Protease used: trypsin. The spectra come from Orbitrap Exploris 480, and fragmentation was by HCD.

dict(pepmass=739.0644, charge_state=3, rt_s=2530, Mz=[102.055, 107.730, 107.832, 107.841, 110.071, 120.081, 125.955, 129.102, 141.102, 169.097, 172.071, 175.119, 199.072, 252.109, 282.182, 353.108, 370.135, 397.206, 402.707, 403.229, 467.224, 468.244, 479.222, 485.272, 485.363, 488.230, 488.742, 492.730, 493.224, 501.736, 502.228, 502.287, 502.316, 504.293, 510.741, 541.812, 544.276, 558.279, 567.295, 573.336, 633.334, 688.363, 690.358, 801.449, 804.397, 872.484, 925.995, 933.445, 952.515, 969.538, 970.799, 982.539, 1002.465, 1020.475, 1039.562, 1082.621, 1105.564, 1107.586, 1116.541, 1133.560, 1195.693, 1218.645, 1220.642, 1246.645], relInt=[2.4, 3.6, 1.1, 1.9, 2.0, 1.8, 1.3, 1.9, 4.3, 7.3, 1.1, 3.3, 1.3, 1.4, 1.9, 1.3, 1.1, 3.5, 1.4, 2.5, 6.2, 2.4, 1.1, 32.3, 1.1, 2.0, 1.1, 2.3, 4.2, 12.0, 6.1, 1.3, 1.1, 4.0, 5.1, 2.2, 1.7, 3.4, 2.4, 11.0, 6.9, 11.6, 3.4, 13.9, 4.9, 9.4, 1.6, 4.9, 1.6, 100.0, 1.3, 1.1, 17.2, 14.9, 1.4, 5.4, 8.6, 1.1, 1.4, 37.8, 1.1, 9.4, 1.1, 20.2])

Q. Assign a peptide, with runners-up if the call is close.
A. RFSIEGNESLIPALDAVVER
Confidence in the match: secure
Could also be: none found

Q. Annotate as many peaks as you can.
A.
102.055 → imm E
120.081 → imm F
141.102 → int(PA-CO)
169.097 → int(PA)
172.071 → int(GN)
175.119 → y1
282.182 → int(IPA)
397.206 → int(PALD)
402.707 → b7²⁺
403.229 → y3
467.224 → b8²⁺
468.244 → int(PALDA)
485.272 → y9²⁺
501.736 → b9-H2O²⁺
502.228 → b9-NH3²⁺
504.293 → b4
510.741 → b9²⁺
541.812 → y10²⁺
558.279 → b10-H2O²⁺
573.336 → y5
633.334 → b5
688.363 → y6
690.358 → b6
801.449 → y7
804.397 → b7
872.484 → y8
933.445 → b8
952.515 → y9-NH3
969.538 → y9
1002.465 → b9-H2O
1020.475 → b9
1082.621 → y10
1105.564 → a10
1116.541 → b10-NH3
1133.560 → b10
1218.645 → a11
1246.645 → b11

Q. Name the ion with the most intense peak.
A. The ion y9 gives the peak at m/z 969.538; it corresponds to the last 9 residues (PALDAVVER), charge 1+.

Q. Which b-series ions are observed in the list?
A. b4, b5, b6, b7, b8, b9, b10 and b11.

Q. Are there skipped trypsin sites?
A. 1 skipped, after R1.